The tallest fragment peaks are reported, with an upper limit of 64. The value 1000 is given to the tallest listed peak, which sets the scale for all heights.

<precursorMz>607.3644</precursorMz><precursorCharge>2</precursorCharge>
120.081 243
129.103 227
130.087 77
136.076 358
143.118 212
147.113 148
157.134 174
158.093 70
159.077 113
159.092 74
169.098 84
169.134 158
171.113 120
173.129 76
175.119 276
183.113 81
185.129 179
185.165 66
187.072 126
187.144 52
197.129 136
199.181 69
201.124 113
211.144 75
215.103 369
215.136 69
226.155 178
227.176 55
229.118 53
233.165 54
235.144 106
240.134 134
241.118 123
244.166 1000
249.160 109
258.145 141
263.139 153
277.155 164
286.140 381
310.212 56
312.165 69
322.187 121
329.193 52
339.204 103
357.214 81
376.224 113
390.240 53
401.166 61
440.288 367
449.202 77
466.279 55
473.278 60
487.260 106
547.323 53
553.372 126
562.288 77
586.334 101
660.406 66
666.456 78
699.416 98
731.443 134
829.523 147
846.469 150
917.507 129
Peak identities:
244.166: y(2)
286.140: b(3)
215.103: b(2)
440.288: y(4)
136.076: Imm-Y
129.103: y(1)-H2O
226.155: y(2)-H2O
147.113: y(1)
829.523: y(7)
258.145: a(3)
553.372: y(5)
376.224: int. VYL
666.456: y(6)
449.202: int. N[Deamidated]AVY
130.087: y(1)-NH3
310.212: int. LPV
390.240: int. YLL
Peptide call: VN[Deamidated]AVYLLPVPK [0.99]
Elemental formula: C59H96N12O15
Calculated monoisotopic mass: 1212.7118 Da
Mass error: +2.0 ppm
Cleavages seen: 8 of 10
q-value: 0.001
From protein: Probable helicase with zinc finger domain (HELZ, P42694)
Position in protein: 531-541
Organism: Homo sapiens
Observed mass: 1212.714 Da
Stretches of unproven order: V1-N2, P8-V9

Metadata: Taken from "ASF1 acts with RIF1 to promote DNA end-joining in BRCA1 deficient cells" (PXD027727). Sample species: Homo sapiens. Sample conditions: strain: HEK293T; material: cells; genotype: overexpression of SFB-tagged ASF1A; treatment: bait: SFB-ASF1A; extract: tandem affinity purification. Digest: trypsin. The fragmentation method was HCD, and the measurements were made on Q Exactive HF.